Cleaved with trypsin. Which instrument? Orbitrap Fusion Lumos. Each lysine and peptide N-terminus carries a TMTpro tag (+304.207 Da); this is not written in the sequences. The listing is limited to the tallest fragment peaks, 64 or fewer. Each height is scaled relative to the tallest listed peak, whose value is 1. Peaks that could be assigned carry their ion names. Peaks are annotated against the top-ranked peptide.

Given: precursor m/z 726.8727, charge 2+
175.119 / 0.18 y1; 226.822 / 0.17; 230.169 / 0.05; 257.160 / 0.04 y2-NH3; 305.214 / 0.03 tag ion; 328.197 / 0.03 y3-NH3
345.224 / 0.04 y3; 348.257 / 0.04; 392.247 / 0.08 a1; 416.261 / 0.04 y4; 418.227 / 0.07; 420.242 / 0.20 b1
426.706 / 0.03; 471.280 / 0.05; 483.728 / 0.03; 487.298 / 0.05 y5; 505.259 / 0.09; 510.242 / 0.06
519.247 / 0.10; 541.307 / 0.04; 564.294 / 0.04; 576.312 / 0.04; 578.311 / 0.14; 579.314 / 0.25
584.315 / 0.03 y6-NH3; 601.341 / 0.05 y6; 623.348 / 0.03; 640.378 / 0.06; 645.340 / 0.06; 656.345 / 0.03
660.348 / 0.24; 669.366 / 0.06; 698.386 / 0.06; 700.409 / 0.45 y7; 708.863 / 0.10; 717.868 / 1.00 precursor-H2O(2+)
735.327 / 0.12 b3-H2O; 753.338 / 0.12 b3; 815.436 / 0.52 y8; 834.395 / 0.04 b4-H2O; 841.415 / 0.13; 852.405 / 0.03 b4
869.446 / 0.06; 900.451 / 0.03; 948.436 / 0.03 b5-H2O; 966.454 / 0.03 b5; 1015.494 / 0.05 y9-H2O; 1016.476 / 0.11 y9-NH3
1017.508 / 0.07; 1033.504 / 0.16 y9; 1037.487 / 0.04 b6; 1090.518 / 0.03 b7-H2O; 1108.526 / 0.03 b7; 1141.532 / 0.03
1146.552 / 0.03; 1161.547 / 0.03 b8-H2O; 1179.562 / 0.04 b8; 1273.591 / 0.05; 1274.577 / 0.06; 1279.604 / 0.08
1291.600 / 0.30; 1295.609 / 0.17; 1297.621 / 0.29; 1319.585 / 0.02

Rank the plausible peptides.
1. DW[+31.9898]DVNAAAVR [90%]

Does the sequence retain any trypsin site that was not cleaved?
The peptide contains none.

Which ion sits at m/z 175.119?
The annotation at m/z 175.119 is y1, which stands for the last residue (R), charge 1+.